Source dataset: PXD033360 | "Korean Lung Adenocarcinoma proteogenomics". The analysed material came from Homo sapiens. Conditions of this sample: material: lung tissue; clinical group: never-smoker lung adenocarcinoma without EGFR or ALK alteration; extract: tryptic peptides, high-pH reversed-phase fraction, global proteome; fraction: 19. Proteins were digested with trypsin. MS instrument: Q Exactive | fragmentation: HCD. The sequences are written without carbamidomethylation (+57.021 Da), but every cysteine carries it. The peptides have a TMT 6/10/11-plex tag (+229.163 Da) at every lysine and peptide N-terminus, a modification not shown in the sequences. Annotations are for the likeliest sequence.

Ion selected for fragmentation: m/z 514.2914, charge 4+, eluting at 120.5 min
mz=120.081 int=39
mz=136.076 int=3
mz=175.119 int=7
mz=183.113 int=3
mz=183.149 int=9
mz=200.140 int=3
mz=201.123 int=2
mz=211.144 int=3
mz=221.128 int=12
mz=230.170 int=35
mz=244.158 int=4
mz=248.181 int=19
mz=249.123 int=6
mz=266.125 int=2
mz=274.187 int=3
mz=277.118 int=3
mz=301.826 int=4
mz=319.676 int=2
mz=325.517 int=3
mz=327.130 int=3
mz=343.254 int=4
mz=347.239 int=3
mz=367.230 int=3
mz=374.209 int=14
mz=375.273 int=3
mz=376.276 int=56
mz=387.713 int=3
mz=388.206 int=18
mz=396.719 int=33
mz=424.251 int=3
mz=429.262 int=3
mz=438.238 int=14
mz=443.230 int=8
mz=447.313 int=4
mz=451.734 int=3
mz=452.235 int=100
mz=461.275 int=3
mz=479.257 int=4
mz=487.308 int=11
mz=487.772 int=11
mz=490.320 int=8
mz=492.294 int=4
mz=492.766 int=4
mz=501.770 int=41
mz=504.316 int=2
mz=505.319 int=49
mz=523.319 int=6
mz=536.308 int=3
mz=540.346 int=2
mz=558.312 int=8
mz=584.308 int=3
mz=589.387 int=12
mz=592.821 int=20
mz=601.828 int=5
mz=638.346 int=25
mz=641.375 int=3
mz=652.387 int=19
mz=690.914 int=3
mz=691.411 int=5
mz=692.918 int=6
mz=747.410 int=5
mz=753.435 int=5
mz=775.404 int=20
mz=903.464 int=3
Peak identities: 120.081 = imm F; 183.113 = int. IS-H2O; 201.123 = int. IS; 221.128 = int. TF-CO; 230.170 = cleaved tag; 244.158 = y(2)-H2O++; 249.123 = int. TF; 266.125 = int. HQ; 277.118 = int. FE; 301.826 = b(6)+++; 319.676 = b(4)++; 367.230 = b(1); 376.276 = y(1); 388.206 = b(5)++; 424.251 = b(2); 443.230 = b(6)-H2O++; 452.235 = b(6)++; 487.308 = y(2)-H2O; 492.766 = b(7)-H2O++; 501.770 = b(7)++; 505.319 = y(2); 523.319 = b(3); 558.312 = b(8)++; 592.821 = b(9)-H2O++; 601.828 = b(9)++; 638.346 = b(4); 652.387 = y(3); 747.410 = a(5); 753.435 = y(4); 775.404 = b(5); 903.464 = b(6)
Possible sequences:
#1 HGVDHQVISVTFEK (prob. 99%)
Calculated monoisotopic mass: 2053.1362 Da
Explained intensity: 72%
Organism: Homo sapiens